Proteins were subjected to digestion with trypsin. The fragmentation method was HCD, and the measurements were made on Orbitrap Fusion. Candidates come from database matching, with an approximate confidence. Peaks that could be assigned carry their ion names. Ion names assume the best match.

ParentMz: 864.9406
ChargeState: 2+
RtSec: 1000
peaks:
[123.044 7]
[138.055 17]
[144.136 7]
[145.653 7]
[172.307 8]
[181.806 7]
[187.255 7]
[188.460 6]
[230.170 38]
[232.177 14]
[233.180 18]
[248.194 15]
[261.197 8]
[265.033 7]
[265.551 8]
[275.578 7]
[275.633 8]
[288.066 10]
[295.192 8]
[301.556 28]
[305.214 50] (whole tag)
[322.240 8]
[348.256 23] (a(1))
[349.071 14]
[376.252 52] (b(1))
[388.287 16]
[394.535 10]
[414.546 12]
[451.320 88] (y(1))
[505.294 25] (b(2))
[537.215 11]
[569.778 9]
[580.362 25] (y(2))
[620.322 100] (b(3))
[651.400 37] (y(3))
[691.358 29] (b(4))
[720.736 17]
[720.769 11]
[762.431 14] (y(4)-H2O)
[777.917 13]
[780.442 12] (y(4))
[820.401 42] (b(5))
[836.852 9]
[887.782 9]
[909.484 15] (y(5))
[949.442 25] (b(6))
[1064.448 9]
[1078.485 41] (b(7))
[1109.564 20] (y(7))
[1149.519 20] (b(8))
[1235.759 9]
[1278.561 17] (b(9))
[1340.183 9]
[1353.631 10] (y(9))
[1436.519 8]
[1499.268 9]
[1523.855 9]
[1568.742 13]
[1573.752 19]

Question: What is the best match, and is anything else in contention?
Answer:
1. (+304.21)-AEDAEEEAEK(+304.21), 99%

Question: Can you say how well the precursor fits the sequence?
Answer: The deviation from the calculated m/z of 864.9428 is -2.6 ppm.

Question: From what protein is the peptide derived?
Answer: DnaJ (Hsp40) homolog, subfamily C, member 28 (Dnajc28, A0A8I6ACY5), residues 114 to 123.

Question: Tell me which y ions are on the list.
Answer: y1, y2, y3, y4, y5, y7 and y9.